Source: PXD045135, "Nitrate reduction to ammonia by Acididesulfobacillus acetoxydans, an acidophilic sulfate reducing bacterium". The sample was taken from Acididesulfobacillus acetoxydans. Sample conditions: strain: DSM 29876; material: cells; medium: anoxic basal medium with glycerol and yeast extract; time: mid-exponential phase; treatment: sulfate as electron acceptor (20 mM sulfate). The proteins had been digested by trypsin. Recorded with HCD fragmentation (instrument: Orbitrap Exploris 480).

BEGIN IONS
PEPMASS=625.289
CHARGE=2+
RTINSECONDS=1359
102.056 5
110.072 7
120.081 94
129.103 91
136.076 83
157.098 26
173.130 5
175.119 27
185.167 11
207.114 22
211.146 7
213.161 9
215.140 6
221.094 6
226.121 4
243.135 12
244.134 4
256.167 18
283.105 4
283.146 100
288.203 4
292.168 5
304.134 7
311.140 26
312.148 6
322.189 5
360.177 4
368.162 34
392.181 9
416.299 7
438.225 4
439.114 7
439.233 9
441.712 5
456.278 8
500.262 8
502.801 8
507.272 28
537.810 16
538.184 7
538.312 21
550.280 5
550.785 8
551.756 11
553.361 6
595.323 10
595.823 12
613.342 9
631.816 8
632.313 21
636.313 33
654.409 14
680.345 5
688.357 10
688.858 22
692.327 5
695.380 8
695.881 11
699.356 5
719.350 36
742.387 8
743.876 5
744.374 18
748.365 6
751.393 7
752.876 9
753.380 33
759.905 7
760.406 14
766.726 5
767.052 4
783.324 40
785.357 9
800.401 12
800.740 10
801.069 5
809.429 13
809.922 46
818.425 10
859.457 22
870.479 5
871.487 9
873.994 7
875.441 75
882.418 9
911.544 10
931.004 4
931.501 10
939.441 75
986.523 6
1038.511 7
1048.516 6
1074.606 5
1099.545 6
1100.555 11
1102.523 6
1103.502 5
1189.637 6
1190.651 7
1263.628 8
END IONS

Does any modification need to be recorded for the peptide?
Yes, the peptide is modified: oxidation on M5.

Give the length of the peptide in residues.
Its length is 10 residues.

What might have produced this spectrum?
FYGVM[+15.9949]EGQFR (near certain)

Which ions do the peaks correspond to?
| m/z | ion |
|---|---|
| 283.146 | a(2) |
| 120.081 | imm. F |
| 136.076 | imm. Y |
| 875.441 | y(8)-CH4SO |
| 939.441 | y(8) |
| 719.350 | y(6)-CH4SO |
| 368.162 | b(3) |
| 636.313 | y(5) |
| 507.272 | y(4) |
| 175.119 | y(1) |
| 311.140 | b(2) |
| 551.756 | y(9)²⁺ |
| 818.425 | y(7)-CH4SO |
| 882.418 | y(7) |
| 392.181 | y(6)²⁺ |
| 304.134 | internal GVM[+15.9949] |
| 1038.511 | y(9)-CH4SO |
| 441.712 | y(7)²⁺ |
| 102.056 | imm. E |
| 322.189 | y(2) |
| 360.177 | y(6)-CH4SO²⁺ |
Likely interfering peptide: GVVLELYNDKELSHTR (3+, m/z 625.00): b(2) 157.098, b(3) 256.167, y(4) 500.262, y(5) 613.342, y(6) 742.387, y(7) 870.479